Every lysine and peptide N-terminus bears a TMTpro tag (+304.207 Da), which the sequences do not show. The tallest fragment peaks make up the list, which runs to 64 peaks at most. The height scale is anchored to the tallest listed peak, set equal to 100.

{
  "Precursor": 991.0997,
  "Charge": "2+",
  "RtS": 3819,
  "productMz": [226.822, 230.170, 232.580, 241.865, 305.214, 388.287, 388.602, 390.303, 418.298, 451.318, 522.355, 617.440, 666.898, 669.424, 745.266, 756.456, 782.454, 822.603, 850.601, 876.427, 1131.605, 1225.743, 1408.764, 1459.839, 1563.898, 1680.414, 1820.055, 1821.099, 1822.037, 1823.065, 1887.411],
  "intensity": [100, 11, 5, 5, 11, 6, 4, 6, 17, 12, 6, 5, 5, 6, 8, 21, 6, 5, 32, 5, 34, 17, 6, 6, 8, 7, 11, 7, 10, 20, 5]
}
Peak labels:
305.214 cleaved tag
390.303 a1
418.298 b1
451.318 y1
522.355 y2
669.424 y3
756.456 y4
782.454 y8(2+)
822.603 a2
850.601 b2
1131.605 y7
1225.743 b5
1459.839 b7
1563.898 y8
Call: IKPYDSFAK
Estimated confidence: 99%
Modifications: only the fixed ones
Cleavages seen: 6 of 8
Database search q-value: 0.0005
Residues whose order the peaks leave open: P3-D5

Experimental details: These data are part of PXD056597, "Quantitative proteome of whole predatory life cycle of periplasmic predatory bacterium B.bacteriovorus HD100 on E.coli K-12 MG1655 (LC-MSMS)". Sample source (organism): Bdellovibrio bacteriovorus HD100. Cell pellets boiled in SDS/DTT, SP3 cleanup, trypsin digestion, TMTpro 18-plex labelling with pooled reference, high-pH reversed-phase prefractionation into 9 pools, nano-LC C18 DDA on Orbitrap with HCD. Recorded for this sample: strain: HD100 and K-12 MG1655; material: cell pellet; genotype: wild type; medium: Ca/HEPES buffer. Protease for the digest: trypsin. Spectra from Orbitrap Fusion Lumos.